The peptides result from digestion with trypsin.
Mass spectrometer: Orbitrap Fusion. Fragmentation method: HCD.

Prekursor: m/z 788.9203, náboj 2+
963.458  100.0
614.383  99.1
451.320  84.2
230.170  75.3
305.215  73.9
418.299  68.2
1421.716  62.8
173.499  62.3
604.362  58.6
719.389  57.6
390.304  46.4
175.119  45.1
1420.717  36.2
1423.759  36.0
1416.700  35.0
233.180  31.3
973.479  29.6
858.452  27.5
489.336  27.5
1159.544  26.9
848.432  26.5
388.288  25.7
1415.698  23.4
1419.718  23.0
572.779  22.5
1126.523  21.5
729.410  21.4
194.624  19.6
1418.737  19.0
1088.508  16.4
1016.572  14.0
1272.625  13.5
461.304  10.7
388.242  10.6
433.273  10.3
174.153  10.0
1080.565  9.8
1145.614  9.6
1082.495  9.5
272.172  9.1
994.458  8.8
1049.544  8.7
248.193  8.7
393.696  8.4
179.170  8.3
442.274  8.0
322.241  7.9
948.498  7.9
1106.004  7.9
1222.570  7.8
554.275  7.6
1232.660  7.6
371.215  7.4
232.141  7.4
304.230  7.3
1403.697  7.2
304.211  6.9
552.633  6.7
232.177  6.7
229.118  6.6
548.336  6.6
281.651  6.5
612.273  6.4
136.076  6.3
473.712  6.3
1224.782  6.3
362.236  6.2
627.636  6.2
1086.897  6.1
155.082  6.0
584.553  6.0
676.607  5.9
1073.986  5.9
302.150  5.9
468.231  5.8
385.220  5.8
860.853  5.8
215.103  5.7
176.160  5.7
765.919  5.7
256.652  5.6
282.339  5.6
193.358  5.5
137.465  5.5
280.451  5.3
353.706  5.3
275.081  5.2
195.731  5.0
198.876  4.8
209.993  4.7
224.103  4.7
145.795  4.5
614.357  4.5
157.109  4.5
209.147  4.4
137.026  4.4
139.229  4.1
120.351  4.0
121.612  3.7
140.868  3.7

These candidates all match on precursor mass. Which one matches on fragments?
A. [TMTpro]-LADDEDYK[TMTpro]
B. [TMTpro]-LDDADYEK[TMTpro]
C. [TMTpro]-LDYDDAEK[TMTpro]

Result: A, [TMTpro]-LADDEDYK[TMTpro]. Per candidate, the matched b and y ions number 14 for A, 6 for B and 4 for C.

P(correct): 99%
Interpreted peaks: 136.076 (imm Y), 305.215 (tag ion), 390.304 (a(1)), 418.299 (b(1)), 451.320 (y(1)), 489.336 (b(2)), 604.362 (b(3)), 614.383 (y(2)), 719.389 (b(4)), 729.410 (y(3)), 848.432 (b(5)), 858.452 (y(4)), 963.458 (b(6)), 973.479 (y(5)), 1088.508 (y(6)), 1126.523 (b(7)), 1159.544 (y(7))